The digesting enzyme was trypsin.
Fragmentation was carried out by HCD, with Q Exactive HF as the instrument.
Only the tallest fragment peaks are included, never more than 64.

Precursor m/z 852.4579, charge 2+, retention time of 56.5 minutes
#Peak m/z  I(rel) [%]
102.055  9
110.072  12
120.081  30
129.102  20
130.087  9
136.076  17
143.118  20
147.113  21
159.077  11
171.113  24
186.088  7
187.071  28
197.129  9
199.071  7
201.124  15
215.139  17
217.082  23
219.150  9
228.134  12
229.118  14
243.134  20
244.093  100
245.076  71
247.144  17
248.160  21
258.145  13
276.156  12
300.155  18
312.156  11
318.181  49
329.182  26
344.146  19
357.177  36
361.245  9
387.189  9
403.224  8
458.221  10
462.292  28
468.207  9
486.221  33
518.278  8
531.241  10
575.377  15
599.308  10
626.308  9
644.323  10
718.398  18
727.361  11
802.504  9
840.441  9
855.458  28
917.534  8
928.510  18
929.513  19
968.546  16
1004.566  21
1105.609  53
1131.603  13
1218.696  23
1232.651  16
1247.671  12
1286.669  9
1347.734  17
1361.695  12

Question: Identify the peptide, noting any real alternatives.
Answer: DAGLEITSDNLLTITK (confidence 99%)

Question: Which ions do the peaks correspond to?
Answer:
m/z 102.06: Imm-E
m/z 129.10: y1-H2O
m/z 130.09: y1-NH3
m/z 147.11: y1
m/z 159.08: a2
m/z 187.07: b2
m/z 244.09: b3
m/z 248.16: y2
m/z 300.16: int. GLE
m/z 329.18: a4
m/z 357.18: b4
m/z 361.25: y3
m/z 462.29: y4
m/z 468.21: b5-H2O
m/z 486.22: b5
m/z 575.38: y5
m/z 599.31: b6
m/z 802.50: y7
m/z 917.53: y8
m/z 1004.57: y9
m/z 1105.61: y10
m/z 1218.70: y11
m/z 1347.73: y12

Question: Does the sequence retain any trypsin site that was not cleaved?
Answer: Count: 0.

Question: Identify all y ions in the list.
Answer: y1, y2, y3, y4, y5, y7, y8, y9, y10, y11 and y12.